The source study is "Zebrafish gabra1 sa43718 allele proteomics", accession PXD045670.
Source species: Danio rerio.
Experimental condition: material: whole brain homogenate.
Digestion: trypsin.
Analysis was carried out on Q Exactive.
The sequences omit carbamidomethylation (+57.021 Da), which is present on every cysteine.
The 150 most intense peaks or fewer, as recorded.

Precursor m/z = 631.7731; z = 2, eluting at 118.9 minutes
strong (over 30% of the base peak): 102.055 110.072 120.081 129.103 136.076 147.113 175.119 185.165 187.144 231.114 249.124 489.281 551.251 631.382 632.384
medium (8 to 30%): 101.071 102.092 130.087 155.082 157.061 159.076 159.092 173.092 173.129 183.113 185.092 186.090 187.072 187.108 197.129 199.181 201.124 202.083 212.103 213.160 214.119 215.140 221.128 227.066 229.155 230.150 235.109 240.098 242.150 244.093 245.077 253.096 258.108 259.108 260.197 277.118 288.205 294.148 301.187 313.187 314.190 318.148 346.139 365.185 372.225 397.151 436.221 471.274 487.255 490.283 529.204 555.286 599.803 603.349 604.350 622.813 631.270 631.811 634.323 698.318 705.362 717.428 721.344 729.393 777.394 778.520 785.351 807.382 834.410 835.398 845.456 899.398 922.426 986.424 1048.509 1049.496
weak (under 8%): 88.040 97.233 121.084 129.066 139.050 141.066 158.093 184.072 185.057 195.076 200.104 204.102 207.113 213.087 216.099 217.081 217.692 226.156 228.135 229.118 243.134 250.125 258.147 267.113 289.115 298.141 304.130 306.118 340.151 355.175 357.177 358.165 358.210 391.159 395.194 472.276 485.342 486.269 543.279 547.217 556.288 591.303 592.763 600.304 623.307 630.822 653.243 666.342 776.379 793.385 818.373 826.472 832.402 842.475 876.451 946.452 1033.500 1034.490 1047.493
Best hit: EFSNSFDAAM[Oxidation]K - 0.99
PTMs: oxidation on M10
Mass error: +2.5 ppm
Cleavages seen: 9 of 10
Protein match: Ubiquitin carboxyl-terminal hydrolase (uchl5, Q6NWL6)
Protein positions: 116-126
Stretches of unproven order: E1-F2
Annotated peaks: 147.11 -> y1, 294.15 -> y2, 365.19 -> y3, 436.22 -> y4, 551.25 -> y5, 698.32 -> y6, 785.35 -> y7, 899.40 -> y8, 986.42 -> y9, 277.12 -> b2, 129.10 -> y1-H2O, 130.09 -> y1-NH3, 230.15 -> y2-CH4SO, 301.19 -> y3-CH4SO, 372.23 -> y4-CH4SO, 487.26 -> y5-CH4SO, 634.32 -> y6-CH4SO, 835.40 -> y8-CH4SO, 922.43 -> y9-CH4SO, 259.11 -> b2-H2O, 346.14 -> b3-H2O, 547.22 -> b5-H2O, 102.06 -> a1, 249.12 -> a2, 258.11 -> DAA internal, 289.12 -> SNS internal, 88.04 -> imm. D, 120.08 -> imm. F, 121.08 -> imm. F 13C, 250.13 -> a2 13C